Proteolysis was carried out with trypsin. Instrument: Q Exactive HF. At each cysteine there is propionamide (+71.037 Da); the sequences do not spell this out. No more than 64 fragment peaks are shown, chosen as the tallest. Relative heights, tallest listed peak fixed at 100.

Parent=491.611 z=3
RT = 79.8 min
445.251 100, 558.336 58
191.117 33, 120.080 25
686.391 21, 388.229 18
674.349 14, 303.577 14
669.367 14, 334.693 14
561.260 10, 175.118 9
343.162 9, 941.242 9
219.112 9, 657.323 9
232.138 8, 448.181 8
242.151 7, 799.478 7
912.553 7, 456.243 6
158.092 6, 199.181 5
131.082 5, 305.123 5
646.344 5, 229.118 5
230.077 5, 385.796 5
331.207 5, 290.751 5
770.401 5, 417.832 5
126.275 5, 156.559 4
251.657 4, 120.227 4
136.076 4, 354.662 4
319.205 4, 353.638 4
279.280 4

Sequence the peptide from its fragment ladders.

Precursor at m/z 491.611 and 3+, hence neutral mass 1471.811 Da.

y-ion series, C-terminus onward, starting at 19.018 (water plus a proton):
y1 175.118: +156.100 = R
y2 232.138: +57.020 = G
y3 331.207: +99.069 = V
y4 388.229: +57.022 = G
y5 445.251: +57.022 = G
y6 558.336: +113.085 = L/I
y7 686.391: +128.055 = Q
y8 799.478: +113.087 = L/I
y9 912.553: +113.075 = L/I
Final y -> MH+: 560.27 = residues not identified by this step

Here is the b series, read from the N-terminus and starting from a proton (1.007):
b2 219.112: +218.105 = a gap that fits A + F (order open)
b4 448.181: +229.069 = a gap that fits D + N (order open)
b5 561.260: +113.079 = L/I
b6 674.349: +113.089 = L/I

Reading, N- to C-terminus: {218.105}{229.069}LLLQLGGVGR (unresolved stretches are given as masses). Read L as L or I.

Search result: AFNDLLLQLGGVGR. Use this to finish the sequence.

218.105 = AF (calculated 218.106)
229.069 = ND (calculated 229.070)
Total: 1471.815 Da calculated, 1471.811 Da from the precursor.

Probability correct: 98%
What each peak is: immonium F = 120.080; y1-NH3 = 158.092; y1 = 175.118; a2 = 191.117; b2 = 219.112; internal DL = 229.118; internal ND = 230.077; y2 = 232.138; internal LQ = 242.151; y3 = 331.207; internal NDL = 343.162; y4 = 388.229; y5 = 445.251; b4 = 448.181; internal NDLL = 456.243; y6 = 558.336; b5 = 561.260; b6-NH3 = 657.323; y7-NH3 = 669.367; b6 = 674.349; y7 = 686.391; b7-NH3 = 770.401; y8 = 799.478; y9 = 912.553